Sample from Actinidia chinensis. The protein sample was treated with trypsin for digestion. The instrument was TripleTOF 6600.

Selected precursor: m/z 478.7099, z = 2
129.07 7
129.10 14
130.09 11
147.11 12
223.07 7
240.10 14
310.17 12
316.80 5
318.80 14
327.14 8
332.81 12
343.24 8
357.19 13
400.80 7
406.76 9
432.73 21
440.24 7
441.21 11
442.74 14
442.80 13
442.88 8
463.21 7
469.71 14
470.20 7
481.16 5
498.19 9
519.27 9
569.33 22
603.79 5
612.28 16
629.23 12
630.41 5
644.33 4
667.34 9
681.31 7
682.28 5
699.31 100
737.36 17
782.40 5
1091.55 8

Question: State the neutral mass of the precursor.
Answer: Taking the proton mass 1.00728 off the m/z and then multiplying by 2 gives 955.405 Da.

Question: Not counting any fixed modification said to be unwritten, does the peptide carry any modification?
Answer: Modifications to report: none.

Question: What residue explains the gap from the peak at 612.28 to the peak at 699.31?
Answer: Subtraction gives 87.03, which matches the residue mass of serine (S) (87.03).

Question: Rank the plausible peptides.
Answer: EQSGNMYK
ID confidence: near certain
Other possibilities: none in contention

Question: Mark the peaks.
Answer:
- 147.11: y1
- 310.17: y2
- 441.21: y3
- 612.28: y5
- 699.31: y6
- 130.09: y1-NH3
- 682.28: y6-NH3
- 240.10: b2-H2O
- 498.19: b5-H2O
- 629.23: b6-H2O
- 470.20: prec-NH3(2+)

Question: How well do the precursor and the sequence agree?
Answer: The theoretical m/z is 478.7107, which gives an error of -1.8 ppm.

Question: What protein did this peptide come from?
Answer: ERBB-3 BINDING PROTEIN 1 (CEY00_Acc08662, A0A2R6R8G6), residues 59 to 66; number of other genes with the same peptide: 3.

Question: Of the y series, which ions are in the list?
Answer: y1, y2, y3, y5 and y6.